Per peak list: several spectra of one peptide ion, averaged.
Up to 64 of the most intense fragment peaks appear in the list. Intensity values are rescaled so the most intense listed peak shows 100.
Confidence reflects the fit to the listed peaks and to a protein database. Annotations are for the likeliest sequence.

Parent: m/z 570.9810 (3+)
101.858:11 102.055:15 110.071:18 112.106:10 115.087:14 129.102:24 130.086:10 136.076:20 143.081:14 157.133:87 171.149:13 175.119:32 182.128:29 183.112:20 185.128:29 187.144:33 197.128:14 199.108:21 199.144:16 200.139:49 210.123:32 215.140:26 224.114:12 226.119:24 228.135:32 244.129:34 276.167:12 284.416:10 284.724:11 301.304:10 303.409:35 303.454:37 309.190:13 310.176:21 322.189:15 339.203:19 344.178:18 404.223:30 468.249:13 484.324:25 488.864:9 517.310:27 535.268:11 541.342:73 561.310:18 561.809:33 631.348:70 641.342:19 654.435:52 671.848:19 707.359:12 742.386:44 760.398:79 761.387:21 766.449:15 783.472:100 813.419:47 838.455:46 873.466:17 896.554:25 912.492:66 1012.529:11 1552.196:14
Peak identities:
| m/z | ion |
|---|---|
| 175.119 | y1 |
| 276.167 | y2 |
| 404.223 | y3 |
| 517.310 | y4 |
| 631.348 | y5 |
| 760.398 | y6 |
| 873.466 | y7 |
| 671.848 | y11++ |
| 707.359 | y12++ |
| 185.128 | b2 |
| 838.455 | b8 |
| 742.386 | y6-H2O |
| 157.133 | a2 |
| 322.189 | internal LAH |
| 102.055 | imm E |
| 110.071 | imm H |
Plausible peptides:
1) ALLAHFNALENLQTR | near certain
Calculated monoisotopic mass: 1709.9213 Da
Order not fixed by the main ion series: A1-L2, H5-A8

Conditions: The sample was prepared from Escherichia coli. Ion dissociation was performed by HCD.